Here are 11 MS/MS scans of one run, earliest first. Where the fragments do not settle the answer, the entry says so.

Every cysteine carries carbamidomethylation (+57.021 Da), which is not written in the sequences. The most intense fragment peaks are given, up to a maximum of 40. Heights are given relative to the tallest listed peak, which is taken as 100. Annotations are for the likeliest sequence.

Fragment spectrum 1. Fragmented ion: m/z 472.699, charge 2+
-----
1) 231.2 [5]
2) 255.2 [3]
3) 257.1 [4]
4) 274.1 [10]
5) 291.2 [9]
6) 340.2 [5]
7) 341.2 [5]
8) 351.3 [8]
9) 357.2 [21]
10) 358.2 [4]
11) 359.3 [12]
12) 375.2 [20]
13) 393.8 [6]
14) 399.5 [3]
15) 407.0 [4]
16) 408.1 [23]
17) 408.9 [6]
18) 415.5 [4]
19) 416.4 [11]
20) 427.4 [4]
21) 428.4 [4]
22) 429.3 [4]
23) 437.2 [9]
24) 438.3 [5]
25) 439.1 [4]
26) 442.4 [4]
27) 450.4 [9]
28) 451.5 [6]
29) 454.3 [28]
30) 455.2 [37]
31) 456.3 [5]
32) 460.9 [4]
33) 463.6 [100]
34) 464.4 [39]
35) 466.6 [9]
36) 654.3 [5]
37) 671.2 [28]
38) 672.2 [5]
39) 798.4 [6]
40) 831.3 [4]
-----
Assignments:
671.2  y7
831.3  y8 +C
416.4  y8++
274.1  b2 +LC
798.4  b8
654.3  y7-NH3
463.6  precursor-H2O++
672.2  y7 13C
Ranking:
#1 LCGAHSDGQ 30%

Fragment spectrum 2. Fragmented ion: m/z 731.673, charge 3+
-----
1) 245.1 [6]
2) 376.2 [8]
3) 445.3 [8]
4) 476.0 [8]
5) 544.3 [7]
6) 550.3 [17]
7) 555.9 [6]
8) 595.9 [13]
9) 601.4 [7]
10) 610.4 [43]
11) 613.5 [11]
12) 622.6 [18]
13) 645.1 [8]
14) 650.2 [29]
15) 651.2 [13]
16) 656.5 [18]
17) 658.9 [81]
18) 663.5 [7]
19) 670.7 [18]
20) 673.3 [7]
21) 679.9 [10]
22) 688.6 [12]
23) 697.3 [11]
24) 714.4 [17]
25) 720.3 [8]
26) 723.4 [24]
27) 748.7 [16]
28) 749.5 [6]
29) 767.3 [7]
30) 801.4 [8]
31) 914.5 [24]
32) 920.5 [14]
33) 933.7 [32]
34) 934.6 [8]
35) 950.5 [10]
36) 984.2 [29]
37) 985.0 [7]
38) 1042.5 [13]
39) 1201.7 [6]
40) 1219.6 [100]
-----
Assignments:
950.5  y8
476.0  y8++
555.9  y9++ +C
933.7  y15++
984.2  y16++ +T
656.5  y16+++
670.7  b11++
720.3  b12++ +V
613.5  b10-H2O++
622.6  b10++ or y15+++
650.2  y5-NH3 or b6-H2O
Ranking:
#1 ILTPENRCVCPVSNAM(ox)CR 60%

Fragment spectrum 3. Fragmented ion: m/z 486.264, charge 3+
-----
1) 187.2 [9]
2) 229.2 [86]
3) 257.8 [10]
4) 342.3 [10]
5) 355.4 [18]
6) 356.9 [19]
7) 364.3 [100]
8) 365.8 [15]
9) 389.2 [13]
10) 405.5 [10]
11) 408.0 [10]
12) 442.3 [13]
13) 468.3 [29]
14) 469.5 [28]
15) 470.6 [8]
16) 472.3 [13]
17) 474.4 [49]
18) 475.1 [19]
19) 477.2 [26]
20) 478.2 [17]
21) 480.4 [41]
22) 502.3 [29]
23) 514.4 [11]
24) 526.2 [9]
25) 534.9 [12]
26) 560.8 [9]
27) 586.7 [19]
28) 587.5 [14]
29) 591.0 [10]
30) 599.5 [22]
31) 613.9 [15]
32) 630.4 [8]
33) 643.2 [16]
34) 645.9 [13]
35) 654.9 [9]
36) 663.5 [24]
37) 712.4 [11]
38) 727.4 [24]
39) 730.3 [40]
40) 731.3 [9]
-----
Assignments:
389.2  y3 +EKL
502.3  y4 +L
630.4  y5 +Q
727.4  y6 +P
364.3  y6++
408.0  y7++ +S
442.3  b4
730.3  b7 +SNS
365.8  b7++
534.9  b10++ +PQL
599.5  b11++ +E
663.5  b12++ +K
712.4  b7-H2O
643.2  y11++ or b6
480.4  precursor-H2O+++
731.3  b7 13C
Ranking:
#1 N(deam)GIRSNSPQLEKL 85%
#2 NGIRSN(deam)SPQLEKL 10%
Modifications: deamidation on N1 | Chemical formula: C61H105N19O22 | Monoisotopic mass: 1455.7682 Da | Bonds covered: 8 of 12 | Protein: Cubilin (CUBN, O60494)

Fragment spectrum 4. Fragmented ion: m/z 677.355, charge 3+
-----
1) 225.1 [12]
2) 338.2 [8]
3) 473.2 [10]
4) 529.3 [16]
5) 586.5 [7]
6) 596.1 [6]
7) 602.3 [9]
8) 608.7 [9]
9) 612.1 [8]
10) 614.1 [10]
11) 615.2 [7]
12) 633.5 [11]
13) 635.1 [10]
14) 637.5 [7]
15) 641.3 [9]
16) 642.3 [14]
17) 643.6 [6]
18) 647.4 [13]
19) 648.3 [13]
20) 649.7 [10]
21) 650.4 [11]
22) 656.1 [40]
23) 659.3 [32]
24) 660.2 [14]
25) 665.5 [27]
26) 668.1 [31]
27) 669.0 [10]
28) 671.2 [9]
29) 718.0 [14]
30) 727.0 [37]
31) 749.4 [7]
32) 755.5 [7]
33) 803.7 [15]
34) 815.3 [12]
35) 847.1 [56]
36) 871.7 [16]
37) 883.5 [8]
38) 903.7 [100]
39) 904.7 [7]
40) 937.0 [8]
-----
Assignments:
650.4  y5
749.4  y6 +V
718.0  y12++
803.7  y14++ +GN
847.1  y15++ +S
903.7  y16++ +L
225.1  b2 +SH
338.2  b3 +L
596.1  b6 +SGN
641.3  b12++
755.5  b14-H2O++
Ranking:
#1 SHLSGNPIFAEKVM(ox)NIRT 90%
Modifications: oxidation on M14 | Chemical formula: C88H144N26O27S | Monoisotopic mass: 2029.0415 Da | Bonds covered: 6 of 17 | Protein: Mannosyl-oligosaccharide 1,2-alpha-mannosidase IA (MAN1A1, P33908)

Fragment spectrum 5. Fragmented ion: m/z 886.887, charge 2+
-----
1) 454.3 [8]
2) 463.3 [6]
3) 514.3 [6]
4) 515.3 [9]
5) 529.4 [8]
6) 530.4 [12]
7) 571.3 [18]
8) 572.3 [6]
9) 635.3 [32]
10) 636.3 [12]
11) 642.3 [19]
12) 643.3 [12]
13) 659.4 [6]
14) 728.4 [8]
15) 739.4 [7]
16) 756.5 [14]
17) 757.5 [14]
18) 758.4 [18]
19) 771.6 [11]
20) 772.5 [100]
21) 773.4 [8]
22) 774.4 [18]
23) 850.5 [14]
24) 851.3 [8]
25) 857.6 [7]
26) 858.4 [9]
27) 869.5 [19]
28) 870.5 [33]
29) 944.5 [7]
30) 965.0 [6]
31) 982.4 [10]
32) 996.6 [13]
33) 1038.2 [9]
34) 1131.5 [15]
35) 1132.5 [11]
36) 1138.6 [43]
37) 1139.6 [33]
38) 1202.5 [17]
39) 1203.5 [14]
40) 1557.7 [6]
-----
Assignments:
571.3  y6
642.3  y7 +A
869.5  y9 +QV
1131.5  b10
1202.5  b11 +A
572.3  y6 13C
1132.5  b10 13C
1203.5  b11 13C
Ranking:
#1 AAEDIDECQVAPGEAPT 60%

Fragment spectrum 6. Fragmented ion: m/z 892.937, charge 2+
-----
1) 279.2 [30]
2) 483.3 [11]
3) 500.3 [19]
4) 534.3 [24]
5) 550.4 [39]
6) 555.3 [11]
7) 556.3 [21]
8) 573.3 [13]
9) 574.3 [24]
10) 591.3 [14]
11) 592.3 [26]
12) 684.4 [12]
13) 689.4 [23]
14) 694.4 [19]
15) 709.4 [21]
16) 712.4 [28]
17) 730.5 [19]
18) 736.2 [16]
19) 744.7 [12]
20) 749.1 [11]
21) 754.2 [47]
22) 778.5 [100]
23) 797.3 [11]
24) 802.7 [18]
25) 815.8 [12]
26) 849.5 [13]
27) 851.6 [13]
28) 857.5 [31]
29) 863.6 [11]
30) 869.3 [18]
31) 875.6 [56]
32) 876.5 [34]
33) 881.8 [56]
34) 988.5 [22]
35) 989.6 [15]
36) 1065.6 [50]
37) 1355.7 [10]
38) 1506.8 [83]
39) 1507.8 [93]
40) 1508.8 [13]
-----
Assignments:
279.2  y2 +PY
797.3  y8
1355.7  y14
849.5  y17++ +SRV
875.6  b9
988.5  b10 +I
1506.8  b16
754.2  b16++
802.7  b17++ +P
684.4  b7-NH3
857.5  b9-H2O
876.5  b9 13C
989.6  b10 13C
1507.8  b16 13C
Ranking:
#1 SSRVPSSSSISSSSGLPY 90%
Modifications: none | Chemical formula: C74H121N21O30 | Monoisotopic mass: 1783.8588 Da | Bonds covered: 6 of 17 | Protein: Corneodesmosin (CDSN, Q15517)

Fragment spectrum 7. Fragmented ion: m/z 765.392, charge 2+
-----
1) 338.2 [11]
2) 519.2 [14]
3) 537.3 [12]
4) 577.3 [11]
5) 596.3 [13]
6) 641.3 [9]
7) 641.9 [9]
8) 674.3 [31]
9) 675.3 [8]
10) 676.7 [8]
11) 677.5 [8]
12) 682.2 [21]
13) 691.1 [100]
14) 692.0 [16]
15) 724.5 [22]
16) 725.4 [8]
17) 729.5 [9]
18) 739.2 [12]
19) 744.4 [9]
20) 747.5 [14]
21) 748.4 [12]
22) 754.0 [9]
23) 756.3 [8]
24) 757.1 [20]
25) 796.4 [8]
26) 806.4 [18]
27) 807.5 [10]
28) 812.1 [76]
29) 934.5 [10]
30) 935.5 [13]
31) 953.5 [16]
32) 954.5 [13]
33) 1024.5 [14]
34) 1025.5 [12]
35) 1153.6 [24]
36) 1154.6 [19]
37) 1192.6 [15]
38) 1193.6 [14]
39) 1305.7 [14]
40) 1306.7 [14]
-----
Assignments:
577.3  y5
724.5  y6 +F
934.5  y8 +PI
1192.6  y11 +SGN
1305.7  y12 +L
338.2  b3 +SHL
596.3  b6 +SGN
806.4  b8 +PI
953.5  b9 +F
1024.5  b10 +A
1153.6  b11 +E
691.1  b13++ +KV
935.5  b9-H2O
756.3  precursor-H2O++
725.4  y6 13C
807.5  b8 13C
1154.6  b11 13C
1193.6  y11 13C
1306.7  y12 13C
Ranking:
#1 SHLSGNPIFAEKVM 99%
Modifications: none | Chemical formula: C68H108N18O20S | Monoisotopic mass: 1528.7708 Da | Bonds covered: 8 of 13 | Protein: Mannosyl-oligosaccharide 1,2-alpha-mannosidase IA (MAN1A1, P33908)

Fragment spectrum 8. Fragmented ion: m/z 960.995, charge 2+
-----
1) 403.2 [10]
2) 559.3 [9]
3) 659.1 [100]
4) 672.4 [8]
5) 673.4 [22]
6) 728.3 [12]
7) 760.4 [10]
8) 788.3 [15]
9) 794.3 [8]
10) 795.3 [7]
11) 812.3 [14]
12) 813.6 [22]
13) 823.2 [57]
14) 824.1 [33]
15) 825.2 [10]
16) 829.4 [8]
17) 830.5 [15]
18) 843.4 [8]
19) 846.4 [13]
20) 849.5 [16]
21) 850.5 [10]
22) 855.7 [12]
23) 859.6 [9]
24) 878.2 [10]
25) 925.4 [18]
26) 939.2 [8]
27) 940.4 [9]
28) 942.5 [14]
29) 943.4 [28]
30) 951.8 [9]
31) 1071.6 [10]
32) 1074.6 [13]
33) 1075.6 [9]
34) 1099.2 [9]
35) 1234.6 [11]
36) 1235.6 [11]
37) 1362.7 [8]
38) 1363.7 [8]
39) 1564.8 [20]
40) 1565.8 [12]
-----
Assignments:
849.5  y7
1074.6  y9 +PQ
1234.6  y10 +C
1362.7  y11 +K
859.6  y14++ +EII
846.4  b7
943.4  b8 +P
1071.6  b9 +Q
813.6  b14++
829.4  b7-NH3
925.4  b8-H2O
951.8  precursor-H2O++
850.5  y7 13C
1075.6  y9 13C
1235.6  y10 13C
1363.7  y11 13C
Ranking:
#1 TTEIIKCPQPKTLDEF selected as M+1 99%
Modifications: only the fixed ones | Chemical formula: C85H138N20O28S | Monoisotopic mass: 1918.9710 Da | Bonds covered: 7 of 15 | Protein: Complement C1r subcomponent (C1R, P00736)

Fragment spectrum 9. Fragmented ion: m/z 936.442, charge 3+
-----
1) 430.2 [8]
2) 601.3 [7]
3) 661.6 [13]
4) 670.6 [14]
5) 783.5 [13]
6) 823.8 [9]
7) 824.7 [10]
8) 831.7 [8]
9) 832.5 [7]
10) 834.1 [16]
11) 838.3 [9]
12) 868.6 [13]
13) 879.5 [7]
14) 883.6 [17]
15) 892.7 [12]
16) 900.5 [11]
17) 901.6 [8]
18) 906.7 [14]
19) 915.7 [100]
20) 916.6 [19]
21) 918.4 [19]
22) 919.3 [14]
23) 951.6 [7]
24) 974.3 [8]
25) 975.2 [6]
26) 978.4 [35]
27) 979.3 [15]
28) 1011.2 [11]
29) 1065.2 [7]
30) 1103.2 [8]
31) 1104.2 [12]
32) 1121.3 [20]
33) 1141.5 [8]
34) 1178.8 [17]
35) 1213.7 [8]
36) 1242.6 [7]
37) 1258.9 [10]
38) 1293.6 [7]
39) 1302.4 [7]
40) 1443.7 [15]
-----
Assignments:
978.4  y8
1141.5  y9 +Y
951.6  b9
670.6  b12++ +PKY
783.5  b14++ +PE
834.1  b15++ +T
915.7  b16++ +Y
1065.2  b19++ +PSN(deam)
1178.8  b21++ +LN
1258.9  b22++ +C
1302.4  b23++ +S
868.6  b23+++
661.6  b12-H2O++
906.7  b16-H2O++
979.3  y8 13C
Ranking:
#1 HADRGIITSPKYPETYPSN(deam)LNCSW 60%
#2 HADRGIITSPKYPETYPSNLN(deam)CSW 25%
Protein: Cubilin (CUBN, O60494)

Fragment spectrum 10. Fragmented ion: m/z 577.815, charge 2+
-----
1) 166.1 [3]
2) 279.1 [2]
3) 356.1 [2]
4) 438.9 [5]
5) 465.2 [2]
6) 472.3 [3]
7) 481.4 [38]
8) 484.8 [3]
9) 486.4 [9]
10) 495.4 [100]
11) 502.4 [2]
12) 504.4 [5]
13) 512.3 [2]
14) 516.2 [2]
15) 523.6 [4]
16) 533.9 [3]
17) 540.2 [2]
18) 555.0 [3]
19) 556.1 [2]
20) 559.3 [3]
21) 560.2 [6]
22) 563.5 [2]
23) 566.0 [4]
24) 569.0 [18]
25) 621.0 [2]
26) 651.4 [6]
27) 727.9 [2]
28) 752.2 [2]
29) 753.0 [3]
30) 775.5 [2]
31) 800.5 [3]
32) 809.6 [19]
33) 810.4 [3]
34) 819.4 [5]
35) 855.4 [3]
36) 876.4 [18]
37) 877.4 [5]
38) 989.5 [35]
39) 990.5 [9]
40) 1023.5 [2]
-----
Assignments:
166.1  y1 +F
279.1  y2 +I
504.4  y5 +PAG
855.4  y8 +THL
484.8  y9++ +I
651.4  b6
819.4  b8 +PA
876.4  b9 +G
989.5  b10 +I
495.4  b10++
486.4  b10-H2O++
569.0  precursor-H2O++
877.4  b9 13C
990.5  b10 13C
Ranking:
#1 N(deam)AITHLPAGIF 98%
Modifications: deamidation on N1 | Chemical formula: C54H83N13O15 | Monoisotopic mass: 1153.6132 Da | Bonds covered: 6 of 10 | Protein: Carboxypeptidase N subunit 2 (CPN2, P22792)

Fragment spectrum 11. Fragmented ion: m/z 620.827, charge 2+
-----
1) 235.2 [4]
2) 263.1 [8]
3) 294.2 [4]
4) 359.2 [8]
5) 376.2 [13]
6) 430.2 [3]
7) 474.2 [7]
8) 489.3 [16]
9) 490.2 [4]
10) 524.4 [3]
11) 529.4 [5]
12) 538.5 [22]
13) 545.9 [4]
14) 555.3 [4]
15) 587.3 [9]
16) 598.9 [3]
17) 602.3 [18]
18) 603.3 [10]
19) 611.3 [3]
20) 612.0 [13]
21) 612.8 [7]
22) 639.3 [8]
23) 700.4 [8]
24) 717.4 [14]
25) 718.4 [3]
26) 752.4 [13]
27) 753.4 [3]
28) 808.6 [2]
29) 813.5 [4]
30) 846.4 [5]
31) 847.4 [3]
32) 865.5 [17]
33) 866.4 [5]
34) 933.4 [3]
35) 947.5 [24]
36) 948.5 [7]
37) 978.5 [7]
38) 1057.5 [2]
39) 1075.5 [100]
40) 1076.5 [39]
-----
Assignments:
294.2  y2 +KF
524.4  y4 +ET
639.3  y5 +N(deam)
752.4  y6 +L
865.5  y7 +I
978.5  y8 +I
263.1  b2 +DF
376.2  b3 +I
489.3  b4 +I
602.3  b5 +L
717.4  b6 +N(deam)
846.4  b7 +E
947.5  b8 +T
1075.5  b9 +K
538.5  b9++
359.2  b3-NH3
700.4  b6-NH3
1057.5  b9-H2O
235.2  a2
612.0  precursor-H2O++
490.2  b4 13C
718.4  b6 13C
753.4  y6 13C
866.4  y7 13C
948.5  b8 13C
1076.5  b9 13C
Ranking:
#1 DFIILN(deam)ETKF 99%
Modifications: deamidation on N6 | Chemical formula: C59H89N11O18 | Monoisotopic mass: 1239.6387 Da | Bonds covered: 8 of 9 | Protein: Dipeptidyl peptidase 4 (DPP4, P27487)

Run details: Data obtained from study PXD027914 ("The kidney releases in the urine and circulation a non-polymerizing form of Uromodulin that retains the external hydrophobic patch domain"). Source species: Homo sapiens. Sample details: method: Orbitrap Fusion Lumos, chymotrypsin digest, CID. The digestion used chymotrypsin. Method used for fragmentation: CID. Fragments were measured at unit resolution, so match them within 0.5 m/z.